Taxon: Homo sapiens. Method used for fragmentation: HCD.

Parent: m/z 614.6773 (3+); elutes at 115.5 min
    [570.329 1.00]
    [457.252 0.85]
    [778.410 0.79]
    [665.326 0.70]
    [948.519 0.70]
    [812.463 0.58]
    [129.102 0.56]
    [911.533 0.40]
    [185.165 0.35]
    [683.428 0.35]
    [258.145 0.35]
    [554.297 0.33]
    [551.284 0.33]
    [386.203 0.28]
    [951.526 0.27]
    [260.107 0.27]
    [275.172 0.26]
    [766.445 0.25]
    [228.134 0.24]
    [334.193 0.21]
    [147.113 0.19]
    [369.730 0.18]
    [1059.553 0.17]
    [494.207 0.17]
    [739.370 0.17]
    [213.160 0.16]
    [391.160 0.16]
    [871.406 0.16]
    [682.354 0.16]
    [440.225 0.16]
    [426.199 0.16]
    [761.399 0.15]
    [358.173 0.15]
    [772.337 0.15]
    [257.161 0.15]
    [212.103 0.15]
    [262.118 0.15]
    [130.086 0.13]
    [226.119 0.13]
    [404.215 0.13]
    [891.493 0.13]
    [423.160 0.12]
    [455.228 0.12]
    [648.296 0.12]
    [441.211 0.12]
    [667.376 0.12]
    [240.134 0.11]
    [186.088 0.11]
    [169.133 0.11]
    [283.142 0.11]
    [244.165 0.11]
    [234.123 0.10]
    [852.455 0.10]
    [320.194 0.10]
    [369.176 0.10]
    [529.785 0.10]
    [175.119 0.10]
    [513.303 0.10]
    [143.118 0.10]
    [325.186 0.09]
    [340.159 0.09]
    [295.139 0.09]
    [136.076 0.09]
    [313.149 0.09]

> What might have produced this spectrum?
* VLKGDGPVQGIINFEQK - 0.99

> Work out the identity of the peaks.
y1 = 147.11 | y2 = 275.17 | y3 = 404.22 | y4 = 551.28 | y5 = 665.33 | y6 = 778.41 | y7 = 891.49 | y8 = 948.52 | b2 = 213.16 | b5 = 513.30 | b6 = 570.33 | b7 = 667.38 | b7^2 = 334.19 | b8 = 766.45 | b10 = 951.53 | y1-H2O = 129.10 | y1-NH3 = 130.09 | y2-H2O = 257.16 | y2-NH3 = 258.15 | y3-H2O = 386.20 | y5-NH3 = 648.30 | y9-NH3 = 1059.55 | y9-H2O^2 = 529.79 | b7-H2O^2 = 325.19 | a2 = 185.17 | internal QG = 186.09 | internal VQ = 228.13 | internal NF-CO = 234.12 | internal NF = 262.12 | internal KGDG = 358.17 | internal DGPV = 369.18 | internal NFE = 391.16